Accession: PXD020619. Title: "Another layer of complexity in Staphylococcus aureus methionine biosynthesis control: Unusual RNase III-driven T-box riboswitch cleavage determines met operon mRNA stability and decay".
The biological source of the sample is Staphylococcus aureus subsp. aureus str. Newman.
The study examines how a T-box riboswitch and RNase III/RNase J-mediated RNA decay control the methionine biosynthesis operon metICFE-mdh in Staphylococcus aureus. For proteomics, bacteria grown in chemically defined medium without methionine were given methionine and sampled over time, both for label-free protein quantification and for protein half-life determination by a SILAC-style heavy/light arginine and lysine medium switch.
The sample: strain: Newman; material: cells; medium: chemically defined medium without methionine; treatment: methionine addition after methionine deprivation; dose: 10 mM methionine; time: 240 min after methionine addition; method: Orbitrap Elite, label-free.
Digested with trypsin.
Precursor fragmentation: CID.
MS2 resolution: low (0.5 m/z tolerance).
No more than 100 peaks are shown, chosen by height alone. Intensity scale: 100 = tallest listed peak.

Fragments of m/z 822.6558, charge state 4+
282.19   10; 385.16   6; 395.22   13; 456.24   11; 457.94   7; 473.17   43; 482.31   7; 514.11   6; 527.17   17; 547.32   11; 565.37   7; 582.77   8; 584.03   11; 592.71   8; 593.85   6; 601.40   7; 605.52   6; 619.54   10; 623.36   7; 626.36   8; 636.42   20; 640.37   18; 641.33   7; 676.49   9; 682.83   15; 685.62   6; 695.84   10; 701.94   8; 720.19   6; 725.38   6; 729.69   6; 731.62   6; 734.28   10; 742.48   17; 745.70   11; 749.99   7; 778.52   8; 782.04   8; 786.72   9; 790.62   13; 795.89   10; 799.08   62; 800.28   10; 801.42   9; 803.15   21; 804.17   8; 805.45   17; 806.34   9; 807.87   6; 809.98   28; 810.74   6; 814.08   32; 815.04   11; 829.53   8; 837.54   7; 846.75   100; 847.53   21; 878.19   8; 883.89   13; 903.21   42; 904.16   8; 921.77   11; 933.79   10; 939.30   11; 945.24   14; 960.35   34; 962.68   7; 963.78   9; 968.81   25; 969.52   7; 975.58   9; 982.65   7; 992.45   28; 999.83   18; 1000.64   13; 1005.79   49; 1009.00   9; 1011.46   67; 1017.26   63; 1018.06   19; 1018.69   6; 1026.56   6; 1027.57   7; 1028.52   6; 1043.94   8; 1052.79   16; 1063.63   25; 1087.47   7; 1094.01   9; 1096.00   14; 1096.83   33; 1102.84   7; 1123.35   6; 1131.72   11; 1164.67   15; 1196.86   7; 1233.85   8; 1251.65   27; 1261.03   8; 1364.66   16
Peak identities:
385.16  b3
456.24  b4
527.17  b5
623.36  b6-NH3
640.37  b6
641.33  b6 isotope
742.48  b14²⁺
799.08  b15²⁺
803.15  y14²⁺
837.54  y15-H2O²⁺
846.75  y15²⁺
903.21  y16²⁺
960.35  y17²⁺
968.81  y27³⁺
1011.46  y28³⁺
1017.26  y18²⁺
1027.57  y9-NH3
1052.79  y19²⁺
1096.00  y20²⁺
1131.72  y21²⁺
First choice: (cam)-AQQAAIKEEASANNLSDTSQEAQEIQEAKK - 0.65; none of these - 0.35
Measured neutral mass: 3286.594 Da